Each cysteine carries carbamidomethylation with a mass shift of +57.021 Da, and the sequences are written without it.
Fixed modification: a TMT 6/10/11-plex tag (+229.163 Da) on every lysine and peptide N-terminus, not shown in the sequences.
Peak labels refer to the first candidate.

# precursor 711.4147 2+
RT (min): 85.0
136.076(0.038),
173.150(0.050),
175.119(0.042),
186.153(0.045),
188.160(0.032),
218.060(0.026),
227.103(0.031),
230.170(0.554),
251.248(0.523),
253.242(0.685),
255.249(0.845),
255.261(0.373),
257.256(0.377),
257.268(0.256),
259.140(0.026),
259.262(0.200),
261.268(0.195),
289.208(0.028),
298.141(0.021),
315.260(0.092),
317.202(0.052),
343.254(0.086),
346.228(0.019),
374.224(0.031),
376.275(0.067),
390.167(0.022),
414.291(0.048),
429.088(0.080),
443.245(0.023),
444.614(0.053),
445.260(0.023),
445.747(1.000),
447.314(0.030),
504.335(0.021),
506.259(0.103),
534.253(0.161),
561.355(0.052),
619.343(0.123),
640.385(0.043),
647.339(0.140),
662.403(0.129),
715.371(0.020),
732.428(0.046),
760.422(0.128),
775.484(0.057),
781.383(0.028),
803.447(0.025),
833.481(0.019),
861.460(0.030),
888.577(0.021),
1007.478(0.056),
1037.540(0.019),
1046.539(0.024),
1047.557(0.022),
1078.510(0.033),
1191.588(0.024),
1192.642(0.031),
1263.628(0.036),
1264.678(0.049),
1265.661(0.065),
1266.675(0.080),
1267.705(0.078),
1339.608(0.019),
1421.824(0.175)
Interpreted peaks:
mz,ion
376.275,y1 +K
447.314,y2 +A
504.335,y3 +G
561.355,y4 +G
662.403,y5 +T
775.484,y6 +L
888.577,y7 +L
317.202,b1 +S
374.224,b2 +G
534.253,b3 +C
647.339,b4 +L
760.422,b5 +L
289.208,a1
346.228,a2
506.259,a3
619.343,a4
732.428,a5
1421.824,precursor
230.170,whole tag
Match: SGCLLTGGAK
ID confidence: 0.90
Modifications: only the fixed ones
Theoretical neutral mass: 1420.8114 Da
Share of listed intensity explained: 25%
Cleavages seen: 9 of 9
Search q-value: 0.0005
Precursor neutral mass: 1420.815 Da
Residues the ladder does not order: none

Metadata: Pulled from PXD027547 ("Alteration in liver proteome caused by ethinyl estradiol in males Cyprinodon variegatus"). The sample comes from Cyprinodon variegatus. Sample conditions: run type: fraction series; material: liver; sex: male; TMT mix: 5 ethinyl estradiol 100 ng/L pools and 5 solvent control (DMSO) pools; time: 7 days exposure. The peptides result from digestion with trypsin. The measurements were made on LTQ Orbitrap Elite.